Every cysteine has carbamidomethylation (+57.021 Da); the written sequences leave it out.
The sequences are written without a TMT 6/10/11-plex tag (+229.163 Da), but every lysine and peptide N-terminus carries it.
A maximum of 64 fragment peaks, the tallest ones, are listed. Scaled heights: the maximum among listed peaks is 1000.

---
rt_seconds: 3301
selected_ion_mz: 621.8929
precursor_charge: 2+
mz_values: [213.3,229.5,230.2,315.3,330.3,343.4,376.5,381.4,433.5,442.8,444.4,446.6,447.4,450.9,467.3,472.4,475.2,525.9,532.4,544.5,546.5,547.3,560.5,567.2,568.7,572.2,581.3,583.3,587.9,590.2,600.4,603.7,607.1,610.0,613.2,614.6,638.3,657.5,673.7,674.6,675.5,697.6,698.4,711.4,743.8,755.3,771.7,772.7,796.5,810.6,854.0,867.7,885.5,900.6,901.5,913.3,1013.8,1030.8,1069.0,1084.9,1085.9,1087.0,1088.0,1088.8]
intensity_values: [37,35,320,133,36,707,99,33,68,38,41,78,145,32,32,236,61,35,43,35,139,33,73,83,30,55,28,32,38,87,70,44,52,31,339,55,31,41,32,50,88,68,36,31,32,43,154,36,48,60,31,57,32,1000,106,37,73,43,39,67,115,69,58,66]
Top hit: LEPAAVGK (prob. 95%)
Modifications: only the fixed ones; Molecular formula: C51[13C]8H101N11[15N]2O15; Error: -3.0 ppm; Intensity explained: 53%; Bond coverage: 5 of 7; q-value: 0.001; Species: Mus musculus; Neutral mass: 1241.771 Da; Residues the ladder does not order: A4-V6
Fragment assignments: 315.3 is a1+, 343.4 is b1+, 376.5 is y1+, 433.5 is y2+, 444.4 is a2+, 450.9 is y7++, 472.4 is b2+, 613.2 is parent-H2O++, 657.5 is y5-NH3+, 674.6 is y5+, 771.7 is y6+, 772.7 is y6+ 13C, 810.6 is b6+, 867.7 is b7+, 900.6 is y7+, 901.5 is y7+ 13C

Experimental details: Sample source (organism): Mus musculus. The proteins were cleaved with trypsin. Tandem mass spectra were obtained on Orbitrap Fusion by means of CID fragmentation. Fragment m/z values are accurate only to about 0.5.